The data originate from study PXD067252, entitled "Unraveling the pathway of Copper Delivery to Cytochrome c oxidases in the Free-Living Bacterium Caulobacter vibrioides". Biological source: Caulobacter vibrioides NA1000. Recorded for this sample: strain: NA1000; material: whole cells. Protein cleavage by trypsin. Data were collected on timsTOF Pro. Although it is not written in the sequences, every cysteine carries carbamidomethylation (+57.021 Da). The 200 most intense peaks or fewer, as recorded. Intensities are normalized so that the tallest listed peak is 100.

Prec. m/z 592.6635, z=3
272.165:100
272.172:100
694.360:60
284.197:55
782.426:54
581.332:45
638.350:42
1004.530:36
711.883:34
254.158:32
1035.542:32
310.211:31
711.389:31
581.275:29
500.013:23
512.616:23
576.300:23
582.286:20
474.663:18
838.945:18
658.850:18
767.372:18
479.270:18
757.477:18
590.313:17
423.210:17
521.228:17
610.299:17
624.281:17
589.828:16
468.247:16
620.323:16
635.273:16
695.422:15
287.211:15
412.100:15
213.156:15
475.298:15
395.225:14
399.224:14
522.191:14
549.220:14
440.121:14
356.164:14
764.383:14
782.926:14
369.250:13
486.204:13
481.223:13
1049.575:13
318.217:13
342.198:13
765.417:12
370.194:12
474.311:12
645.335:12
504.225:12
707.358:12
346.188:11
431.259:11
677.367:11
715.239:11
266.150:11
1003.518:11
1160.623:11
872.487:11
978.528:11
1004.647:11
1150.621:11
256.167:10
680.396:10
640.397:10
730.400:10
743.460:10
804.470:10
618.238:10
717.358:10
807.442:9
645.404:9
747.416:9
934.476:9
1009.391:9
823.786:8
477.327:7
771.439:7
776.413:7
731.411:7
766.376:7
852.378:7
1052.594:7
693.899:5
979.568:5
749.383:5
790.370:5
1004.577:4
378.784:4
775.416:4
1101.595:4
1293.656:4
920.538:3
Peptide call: VLAAFPAADLIIHGDPR (0.99)
Modifications: none; Monoisotopic mass: 1774.9730 Da; Mass error: -2.4 ppm; Cleavages seen: 10 of 16; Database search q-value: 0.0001; From protein: Cation efflux family transporter (CCNA_03756, A0A0H3CFU7); Residues: 277-293; Species: Caulobacter vibrioides; Precursor neutral mass: 1774.969 Da
Identified fragments:
272.172  y2
581.275  y5
694.360  y6
807.442  y7
920.538  y8
1035.542  y9
711.389  y13^2+
782.426  y15^2+
838.945  y16^2+
213.156  b2
284.197  b3
254.158  y2-H2O
395.225  y7-H2O^2+
1160.623  y11-NH3
581.332  b6-H2O
342.198  internal-DLI
468.247  internal-PAADL
782.926  y15^2+ M+1